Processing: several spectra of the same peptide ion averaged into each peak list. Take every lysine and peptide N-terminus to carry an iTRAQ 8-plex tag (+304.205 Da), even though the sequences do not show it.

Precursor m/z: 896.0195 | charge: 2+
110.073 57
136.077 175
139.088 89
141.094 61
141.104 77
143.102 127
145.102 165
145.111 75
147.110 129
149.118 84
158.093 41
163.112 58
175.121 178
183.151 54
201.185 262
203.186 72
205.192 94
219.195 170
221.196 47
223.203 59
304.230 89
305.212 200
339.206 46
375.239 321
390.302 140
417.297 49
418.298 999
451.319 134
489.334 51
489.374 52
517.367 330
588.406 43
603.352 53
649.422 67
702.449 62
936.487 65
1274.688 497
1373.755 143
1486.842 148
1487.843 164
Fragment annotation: y1 175.121; y3 375.239; y5 603.352; y8 936.487; y11 1274.688; y12 1373.755; b1 418.298; b2 517.367; y1-NH3 158.093; a1 390.302; a2 489.374; internal PLQ 339.206; cleaved tag 305.212
Suggested sequence: LVPLQGFELDSLR [very strong]
Modified residues: only the fixed ones
Theoretical neutral mass: 1790.0245 Da
Bonds covered: 6 of 12

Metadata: The sample derives from Escherichia coli. Fragmentation was done with HCD.